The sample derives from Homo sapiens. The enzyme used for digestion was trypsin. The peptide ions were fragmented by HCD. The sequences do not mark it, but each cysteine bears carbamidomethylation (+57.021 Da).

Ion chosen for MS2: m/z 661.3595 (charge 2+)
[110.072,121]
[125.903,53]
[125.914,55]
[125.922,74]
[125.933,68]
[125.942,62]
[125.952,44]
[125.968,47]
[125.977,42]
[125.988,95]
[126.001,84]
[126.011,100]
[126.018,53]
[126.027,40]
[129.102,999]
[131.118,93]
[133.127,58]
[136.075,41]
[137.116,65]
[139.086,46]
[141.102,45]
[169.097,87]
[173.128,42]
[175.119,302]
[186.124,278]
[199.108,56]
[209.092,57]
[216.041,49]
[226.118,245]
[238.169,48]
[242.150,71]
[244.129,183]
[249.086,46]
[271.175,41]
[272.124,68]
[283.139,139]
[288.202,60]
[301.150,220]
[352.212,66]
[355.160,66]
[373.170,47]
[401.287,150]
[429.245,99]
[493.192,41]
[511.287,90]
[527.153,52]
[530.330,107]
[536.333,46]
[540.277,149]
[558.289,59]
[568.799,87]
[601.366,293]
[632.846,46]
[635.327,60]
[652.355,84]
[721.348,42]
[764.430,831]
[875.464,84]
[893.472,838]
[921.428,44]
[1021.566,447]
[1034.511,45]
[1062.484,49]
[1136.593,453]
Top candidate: GKDKEYAEIIR
Reliability: very strong, 99%
Other possibilities: -
Theoretical neutral mass: 1320.7038 Da
Matched intensity: 63%
Cleavages seen: 10 of 10
Species: Homo sapiens
Precursor neutral mass: 1320.704 Da
Annotation: y1 175.119; y2 288.202; y3 401.287; y4 530.330; y5 601.366; y6 764.430; y7 893.472; y8 1021.566; y8++ 511.287; y9 1136.593; y9++ 568.799; y10++ 632.846; b2 186.124; b3 301.150; b4 429.245; b5 558.289; b6 721.348; b8 921.428; b9 1034.511; y2-NH3 271.175; y7-H2O 875.464; b2-NH3 169.097; b3-H2O 283.139; b5-H2O 540.277; p-H2O++ 652.355; KD internal 244.129; DKE-H2O internal 355.160; DKE internal 373.170; EYAE internal 493.192; Imm-Y 136.075